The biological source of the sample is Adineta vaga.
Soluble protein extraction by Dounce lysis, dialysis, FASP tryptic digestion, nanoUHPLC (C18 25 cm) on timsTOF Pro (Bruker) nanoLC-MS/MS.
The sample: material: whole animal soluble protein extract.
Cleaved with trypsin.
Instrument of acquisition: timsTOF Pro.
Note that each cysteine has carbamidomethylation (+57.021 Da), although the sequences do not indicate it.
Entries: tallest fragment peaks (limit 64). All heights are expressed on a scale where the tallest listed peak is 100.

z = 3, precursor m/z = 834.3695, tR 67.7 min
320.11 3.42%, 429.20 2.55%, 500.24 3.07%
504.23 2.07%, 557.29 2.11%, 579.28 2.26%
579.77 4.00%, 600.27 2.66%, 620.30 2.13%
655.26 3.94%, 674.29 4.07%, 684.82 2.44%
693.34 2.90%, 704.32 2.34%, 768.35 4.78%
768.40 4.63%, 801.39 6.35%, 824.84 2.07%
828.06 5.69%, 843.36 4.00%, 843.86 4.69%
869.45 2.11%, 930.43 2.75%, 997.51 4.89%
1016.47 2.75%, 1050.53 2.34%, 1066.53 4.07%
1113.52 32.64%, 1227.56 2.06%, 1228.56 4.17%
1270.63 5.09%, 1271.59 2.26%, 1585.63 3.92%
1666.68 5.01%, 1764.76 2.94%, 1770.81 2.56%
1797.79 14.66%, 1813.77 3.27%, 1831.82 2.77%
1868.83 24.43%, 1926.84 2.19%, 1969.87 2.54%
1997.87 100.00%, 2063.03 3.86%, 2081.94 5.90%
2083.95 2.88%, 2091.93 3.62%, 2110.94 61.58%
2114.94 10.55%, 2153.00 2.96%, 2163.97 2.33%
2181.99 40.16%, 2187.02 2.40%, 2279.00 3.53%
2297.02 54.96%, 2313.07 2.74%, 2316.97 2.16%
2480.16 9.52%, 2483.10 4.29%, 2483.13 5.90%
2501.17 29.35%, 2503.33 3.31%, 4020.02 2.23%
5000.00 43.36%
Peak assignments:
1997.87	b17
2110.94	b18
2297.02	b20
2181.99	b19
1868.83	b16
1797.79	b15
1666.68	b14-H2O
1585.63	b13
2279.00	b20-H2O
320.11	y3
429.20	internal EIAD
1969.87	a17
2163.97	b19-H2O
2316.97	y20
504.23	y5
Proposed sequence: IACWCKPEACHGDVLAEIADAD 0.65 / IACWCKPEACHGDVLAELADAD 0.25
The I/L forms fit the peaks equally well.
Precursor neutral mass: 2500.087 Da